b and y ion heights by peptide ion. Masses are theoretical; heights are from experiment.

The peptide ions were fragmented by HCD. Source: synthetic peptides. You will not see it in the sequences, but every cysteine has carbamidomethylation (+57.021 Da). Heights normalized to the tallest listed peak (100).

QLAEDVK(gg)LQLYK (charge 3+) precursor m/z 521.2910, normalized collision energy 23
147.113	24	y1
242.150	19	b2
276.163	4	y4^2
310.176	37	y2
313.187	3	b3
332.705	8	y5^2
423.260	34	y3
442.230	3	b4
449.735	10	b7^2
453.774	65	y6^2
503.308	48	y7^2
506.277	10	b8^2
551.319	51	y4
557.257	12	b5
560.822	37	y8^2
570.306	6	b9^2
625.343	26	y9^2
626.848	5	b10^2
656.325	16	b6
660.862	83	y10^2
664.403	100	y5
708.380	5	b11^2
717.404	9	y11^2
898.463	3	b7
906.541	18	y6
1011.547	4	b8
1120.636	3	y8

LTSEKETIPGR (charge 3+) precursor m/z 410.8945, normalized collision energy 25
165.100	21	y3^2
175.119	5	y1
215.139	15	b2
232.140	3	y2
329.193	100	y3
395.203	4	b7^2
400.735	11	y7^2
442.277	5	y4
465.256	3	y8^2
500.271	2	b9^2
508.772	67	y9^2
528.782	1	b10^2
543.325	12	y5
559.296	68	y10^2
672.367	12	y6
688.351	5	b6
789.399	30	b7
800.462	3	y7
902.483	3	b8

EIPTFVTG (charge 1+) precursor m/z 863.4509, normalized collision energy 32
177.087	30	y2
243.134	26	b2
276.155	8	y3
423.224	47	y4
524.271	9	y5
588.303	20	b5
621.324	100	y6
687.371	16	b6

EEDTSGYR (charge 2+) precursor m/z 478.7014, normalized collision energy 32
175.119	19	y1
338.182	7	y2
395.204	57	y3
482.236	100	y4
583.283	39	y5
698.310	59	y6
827.353	7	y7